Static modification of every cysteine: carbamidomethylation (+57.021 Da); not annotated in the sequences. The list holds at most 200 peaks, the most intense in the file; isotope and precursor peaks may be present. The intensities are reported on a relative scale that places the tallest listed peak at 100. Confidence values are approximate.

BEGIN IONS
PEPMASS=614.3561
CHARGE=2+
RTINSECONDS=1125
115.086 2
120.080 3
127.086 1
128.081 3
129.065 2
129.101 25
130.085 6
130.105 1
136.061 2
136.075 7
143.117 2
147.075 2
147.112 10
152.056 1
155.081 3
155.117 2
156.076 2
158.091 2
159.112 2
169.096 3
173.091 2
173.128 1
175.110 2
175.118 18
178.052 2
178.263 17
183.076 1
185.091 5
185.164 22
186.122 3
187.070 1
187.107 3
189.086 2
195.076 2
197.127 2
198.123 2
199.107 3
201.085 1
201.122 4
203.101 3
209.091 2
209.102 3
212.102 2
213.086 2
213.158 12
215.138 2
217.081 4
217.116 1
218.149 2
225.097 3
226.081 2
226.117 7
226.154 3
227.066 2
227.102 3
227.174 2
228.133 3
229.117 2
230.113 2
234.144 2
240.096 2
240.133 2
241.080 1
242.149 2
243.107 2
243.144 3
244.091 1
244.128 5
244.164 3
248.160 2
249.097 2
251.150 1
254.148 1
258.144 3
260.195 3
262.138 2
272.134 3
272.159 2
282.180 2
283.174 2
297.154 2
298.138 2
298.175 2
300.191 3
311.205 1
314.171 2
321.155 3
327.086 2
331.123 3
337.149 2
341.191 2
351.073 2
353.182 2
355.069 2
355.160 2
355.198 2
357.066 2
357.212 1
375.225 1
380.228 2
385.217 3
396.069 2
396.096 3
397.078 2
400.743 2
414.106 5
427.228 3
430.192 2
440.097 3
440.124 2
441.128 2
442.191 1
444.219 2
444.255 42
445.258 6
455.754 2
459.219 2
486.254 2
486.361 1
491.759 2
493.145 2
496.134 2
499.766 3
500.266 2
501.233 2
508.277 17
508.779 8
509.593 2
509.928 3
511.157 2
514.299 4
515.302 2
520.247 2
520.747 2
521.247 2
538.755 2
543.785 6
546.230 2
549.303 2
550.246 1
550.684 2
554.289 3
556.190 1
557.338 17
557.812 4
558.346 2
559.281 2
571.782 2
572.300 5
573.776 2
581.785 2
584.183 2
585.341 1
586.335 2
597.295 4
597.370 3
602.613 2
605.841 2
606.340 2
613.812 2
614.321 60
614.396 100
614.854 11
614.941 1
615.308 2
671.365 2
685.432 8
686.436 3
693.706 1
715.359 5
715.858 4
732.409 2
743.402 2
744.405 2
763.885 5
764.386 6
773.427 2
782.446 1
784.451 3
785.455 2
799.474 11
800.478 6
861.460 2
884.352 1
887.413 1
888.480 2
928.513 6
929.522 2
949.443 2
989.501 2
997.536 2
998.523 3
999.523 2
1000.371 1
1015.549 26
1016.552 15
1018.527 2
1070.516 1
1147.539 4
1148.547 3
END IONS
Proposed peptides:
1. LVSENKIPATR - 99%
PTMs: none
Matched intensity: 34%
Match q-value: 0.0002
Order taken from the database: P8-T10
Fragment ions: 444.255 (y4) | 1015.549 (y9) | 185.164 (a2) | 175.118 (y1) | 557.338 (y5) | 508.277 (y9++) | 1016.552 (y9 isotope) | 213.158 (b2) | 799.474 (y7) | 685.432 (y6) | 508.779 (y9++ isotope) | 800.478 (y7 isotope) | 445.258 (y4 isotope) | 928.513 (y8) | 217.081 (SE internal) | 557.812 (y10++) | 998.523 (y9-NH3) | 155.081 (AT-H2O internal) | 243.144 (NK internal) | 331.123 (SEN internal) | 169.096 (PA internal) | 784.451 (b7) | 427.228 (y4-NH3) | 499.766 (y9-NH3++) | 686.436 (y6 isotope) | 187.107 (VS internal) | 300.191 (b3) | 459.219 (SENK internal) | 929.522 (y8 isotope) | 430.192 (VSEN internal) | 282.180 (b3-H2O) | 997.536 (y9-H2O) | 605.841 (prec-NH3++) | 159.112 (VS-CO internal) | 549.303 (y10-NH3++) | 500.266 (y9-NH3++ isotope) | 558.346 (y5 isotope) | 189.086 (SE-CO internal) | 999.523 (y9-NH3 isotope) | 226.081 (EN-H2O internal) | 173.091 (AT internal) | 671.365 (b6) | 455.754 (y8-H2O++) | 158.091 (y1-NH3) | 606.340 (prec-NH3++ isotope) | 785.455 (b7 isotope) | 782.446 (y7-NH3) | 244.091 (EN internal)
Probably co-isolated: AAPGAEFAPNKR, 2+, precursor 614.83. Ions: 240.133 (b3) | 297.154 (b4) | 585.341 (y5) | 732.409 (y6)

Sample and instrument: The digest was prepared with trypsin. Which instrument and fragmentation? Orbitrap Fusion Lumos and HCD.